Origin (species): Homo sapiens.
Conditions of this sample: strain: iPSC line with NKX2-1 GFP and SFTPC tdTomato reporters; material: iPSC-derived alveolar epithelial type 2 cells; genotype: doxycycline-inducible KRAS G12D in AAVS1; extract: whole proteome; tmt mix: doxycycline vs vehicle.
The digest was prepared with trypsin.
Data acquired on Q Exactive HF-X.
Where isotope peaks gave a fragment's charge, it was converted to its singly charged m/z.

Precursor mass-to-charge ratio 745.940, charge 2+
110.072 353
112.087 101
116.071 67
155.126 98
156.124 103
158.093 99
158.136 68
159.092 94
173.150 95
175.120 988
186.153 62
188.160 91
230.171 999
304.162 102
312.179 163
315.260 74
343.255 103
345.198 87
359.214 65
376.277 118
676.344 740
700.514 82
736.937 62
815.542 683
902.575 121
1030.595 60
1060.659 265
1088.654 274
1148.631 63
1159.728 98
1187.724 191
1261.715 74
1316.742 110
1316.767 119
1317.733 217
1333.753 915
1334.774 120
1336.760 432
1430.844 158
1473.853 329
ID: [TMT6plex]-LK[TMT6plex]DSWVER
Conf.: confident, 99%
Alternatives: none in contention
Mods: a TMT 6/10/11-plex tag on the N-terminus and a TMT 6/10/11-plex tag on K2 | Chemical formula: C62[13C]8H113N15[15N]2O18 | Share of listed intensity explained: 58% | Bonds covered: 7 of 7 | Protein: Lanosterol 14-alpha demethylase (CYP51A1, Q16850) | Taxon: Homo sapiens
Fragment ions: 112.087 [Imm-R-NH3], 158.093 [y1-NH3], 159.092 [Imm-W], 175.120 [y1], 230.171 [cleaved tag], 304.162 [y2], 315.260 [a1], 343.255 [b1], 676.344 [y5], 700.514 [b2], 736.937 [precursor-H2O^2], 815.542 [b3], 902.575 [b4], 1060.659 [a5], 1088.654 [b5], 1148.631 [y7], 1159.728 [a6], 1187.724 [b6], 1316.767 [b7]